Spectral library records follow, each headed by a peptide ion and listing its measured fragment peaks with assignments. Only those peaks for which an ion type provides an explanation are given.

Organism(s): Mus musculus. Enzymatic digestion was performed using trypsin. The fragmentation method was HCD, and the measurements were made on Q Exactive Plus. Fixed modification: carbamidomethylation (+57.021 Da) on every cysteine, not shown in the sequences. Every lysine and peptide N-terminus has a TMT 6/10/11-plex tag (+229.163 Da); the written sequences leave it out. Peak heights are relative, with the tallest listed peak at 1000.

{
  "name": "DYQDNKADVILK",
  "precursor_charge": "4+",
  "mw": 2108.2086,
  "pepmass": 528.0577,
  "mz_values": [136.075, 230.169, 345.196, 376.274, 480.264, 489.358, 508.259, 544.326, 602.442, 603.312, 611.825, 636.317, 647.345, 658.369, 696.342, 696.843, 701.513, 704.856, 751.343, 754.390],
  "intensity_values": [196, 771, 190, 847, 42, 817, 261, 50, 182, 60, 150, 108, 55, 107, 58, 66, 42, 1000, 142, 141],
  "annotation": ["Y immonium", "intact tag", "b1", "y1", "a2", "y2", "b2", "internal-KAD", "y3", "b6-NH3++", "b6++", "b3", "b7++", "internal-DNKA", "b8-NH3++", "b8-NH3++ M+1", "y4", "b8++", "b4", "b9++"]
}
Chance of being right: 99%

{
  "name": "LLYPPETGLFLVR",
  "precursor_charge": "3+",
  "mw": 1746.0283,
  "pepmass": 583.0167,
  "mz_values": [120.081, 136.076, 175.119, 195.113, 199.107, 227.103, 230.170, 233.165, 257.161, 261.160, 272.160, 274.187, 315.259, 324.156, 343.254, 387.271, 428.344, 456.338, 534.340, 564.823, 565.325, 591.407, 619.402, 647.423, 704.445, 805.492, 916.520, 934.536, 1031.587],
  "intensity_values": [257, 453, 300, 72, 71, 121, 336, 53, 57, 61, 57, 73, 131, 94, 480, 87, 95, 999, 136, 51, 62, 190, 1000, 55, 149, 244, 52, 92, 226],
  "annotation": ["F immonium", "Y immonium", "y1", "internal-PP", "internal-PE-CO", "internal-PE", "intact tag", "internal-LF-CO", "y2-NH3", "internal-LF", "internal-TGL", "y2", "a1", "internal-PPE", "b1", "y3", "a2", "b2", "y4", "y10++", "y10++ M+1", "a3", "b3", "y5", "y6", "y7", "y8-H2O", "y8", "y9"]
}
Chance of being right: 99%

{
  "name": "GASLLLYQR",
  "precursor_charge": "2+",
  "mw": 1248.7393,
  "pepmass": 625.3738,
  "mz_values": [136.075, 158.092, 175.118, 227.174, 230.169, 286.149, 287.190, 292.128, 303.176, 330.232, 358.226, 427.248, 445.258, 449.213, 466.240, 530.347, 558.342, 579.320, 616.367, 616.863, 643.429, 671.425, 692.404, 784.508, 892.522, 947.566],
  "intensity_values": [680, 127, 790, 66, 370, 237, 166, 137, 65, 150, 159, 63, 240, 113, 59, 165, 751, 70, 65, 80, 110, 1000, 67, 542, 102, 81],
  "annotation": ["Y immonium", "y1-NH3", "y1", "internal-LL", "intact tag", "y2-NH3", "b1", "internal-YQ", "y2", "a2", "b2", "b3-H2O", "b3", "y3-NH3", "y3", "a4", "b4", "y4", "precursor-H2O++", "precursor-NH3++", "a5", "b5", "y5", "b6", "y7", "b7"]
}
Chance of being right: 99%

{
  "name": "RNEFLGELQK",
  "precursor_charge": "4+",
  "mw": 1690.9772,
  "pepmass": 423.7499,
  "mz_values": [101.071, 102.055, 120.081, 187.071, 230.169, 244.156, 315.181, 376.274, 388.715, 445.257, 473.767, 487.306, 504.333, 529.282, 538.289, 594.832, 612.328, 759.394, 776.418, 946.529, 1075.570],
  "intensity_values": [108, 135, 175, 58, 389, 125, 432, 1000, 246, 196, 531, 438, 277, 98, 909, 42, 88, 112, 51, 58, 56],
  "annotation": ["Q immonium", "E immonium", "F immonium", "internal-GE", "intact tag", "y2-NH3++", "b3++", "y1", "b4++", "b5++", "b6++", "y2-NH3", "y2", "b7-H2O++", "b7++", "b8++", "b3-NH3", "b4-NH3", "b4", "b6", "b7"]
}
Chance of being right: 99%

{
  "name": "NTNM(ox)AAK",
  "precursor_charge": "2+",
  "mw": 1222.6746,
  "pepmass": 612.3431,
  "mz_values": [230.169, 316.217, 344.212, 376.274, 417.264, 445.259, 447.312, 518.348, 531.307, 559.302, 580.344, 601.384, 603.341, 603.834, 642.338, 713.375, 715.427, 784.410, 816.474],
  "intensity_values": [289, 40, 80, 72, 28, 43, 53, 56, 84, 43, 1000, 34, 15, 15, 27, 30, 34, 22, 30],
  "annotation": ["intact tag", "a1", "b1", "y1", "a2", "b2", "y2", "y3", "a3", "b3", "precursor-CH4SO++", "y4-CH4SO", "precursor-H2O++", "precursor-NH3++", "b4-CH4SO", "b5-CH4SO", "y5-CH4SO", "b6-CH4SO", "y6-CH4SO"]
}
Chance of being right: 99%